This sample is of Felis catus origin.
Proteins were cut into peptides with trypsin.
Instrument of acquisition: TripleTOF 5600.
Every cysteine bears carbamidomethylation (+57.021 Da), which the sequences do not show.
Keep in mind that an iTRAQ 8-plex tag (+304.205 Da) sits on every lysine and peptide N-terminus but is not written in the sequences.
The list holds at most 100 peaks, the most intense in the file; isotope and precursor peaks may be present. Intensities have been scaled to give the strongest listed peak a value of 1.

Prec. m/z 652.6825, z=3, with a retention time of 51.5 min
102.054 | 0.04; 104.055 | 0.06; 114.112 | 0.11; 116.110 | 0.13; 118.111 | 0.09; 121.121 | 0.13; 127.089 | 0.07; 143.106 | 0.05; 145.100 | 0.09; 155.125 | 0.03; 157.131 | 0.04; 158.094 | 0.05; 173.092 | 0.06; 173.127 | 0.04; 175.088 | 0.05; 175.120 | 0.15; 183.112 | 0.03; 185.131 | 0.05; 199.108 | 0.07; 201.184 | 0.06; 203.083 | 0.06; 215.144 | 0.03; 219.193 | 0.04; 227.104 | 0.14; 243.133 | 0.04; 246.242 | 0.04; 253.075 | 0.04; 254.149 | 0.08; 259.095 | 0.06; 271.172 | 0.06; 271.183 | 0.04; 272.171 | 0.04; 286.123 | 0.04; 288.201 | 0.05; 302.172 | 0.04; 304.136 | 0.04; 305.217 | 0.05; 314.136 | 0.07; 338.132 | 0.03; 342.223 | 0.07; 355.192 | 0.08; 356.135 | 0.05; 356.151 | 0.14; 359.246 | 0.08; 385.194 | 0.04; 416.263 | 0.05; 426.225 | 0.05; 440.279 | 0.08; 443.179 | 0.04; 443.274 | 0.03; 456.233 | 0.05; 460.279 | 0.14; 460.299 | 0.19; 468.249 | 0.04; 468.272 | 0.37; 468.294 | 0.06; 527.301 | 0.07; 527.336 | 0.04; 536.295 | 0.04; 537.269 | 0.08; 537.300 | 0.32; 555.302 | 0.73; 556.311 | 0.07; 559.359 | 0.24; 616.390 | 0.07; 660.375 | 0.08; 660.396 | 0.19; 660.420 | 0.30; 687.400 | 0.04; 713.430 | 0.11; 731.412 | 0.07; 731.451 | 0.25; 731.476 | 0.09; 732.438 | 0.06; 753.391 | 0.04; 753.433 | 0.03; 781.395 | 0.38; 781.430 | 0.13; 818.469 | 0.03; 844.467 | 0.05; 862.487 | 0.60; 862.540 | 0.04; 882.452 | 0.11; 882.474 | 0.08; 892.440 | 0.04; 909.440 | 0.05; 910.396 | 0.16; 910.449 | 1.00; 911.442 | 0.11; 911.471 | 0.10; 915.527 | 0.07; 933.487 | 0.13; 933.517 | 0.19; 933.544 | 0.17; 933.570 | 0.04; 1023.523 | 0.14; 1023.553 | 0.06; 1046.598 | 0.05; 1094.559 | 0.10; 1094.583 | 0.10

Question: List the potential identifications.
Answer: YSPEEIAMATVTALR (prob. 99%)

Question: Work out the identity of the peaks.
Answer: 102.054 [immonium E], 104.055 [immonium M], 114.112 [reporter], 116.110 [reporter], 118.111 [reporter], 121.121 [reporter], 158.094 [y1-NH3], 173.092 [AT internal], 175.088 [AM-CO internal], 175.120 [y1], 203.083 [AM internal], 243.133 [EI internal], 271.172 [y2-NH3], 288.201 [y2], 359.246 [y3], 440.279 [a1], 460.279 [y4], 468.272 [b1], 527.301 [a2], 537.300 [b2-H2O], 555.302 [b2], 556.311 [b2 M+1], 559.359 [y5], 660.396 [y6], 713.430 [y7-H2O], 731.451 [y7], 781.395 [b4], 844.467 [y8-H2O], 862.487 [y8], 892.440 [b5-H2O], 910.449 [b5], 933.517 [y9], 1023.523 [b6], 1046.598 [y10], 1094.559 [b7]

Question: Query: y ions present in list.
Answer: y1, y2, y3, y4, y5, y6, y7, y8, y9 and y10.

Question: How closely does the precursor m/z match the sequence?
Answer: The m/z should be 652.6853 in theory, so the error is -4.3 ppm.

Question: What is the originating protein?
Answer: Fructose-bisphosphate aldolase (ALDOC, A0ABI7ZFD5), residues 216 to 230.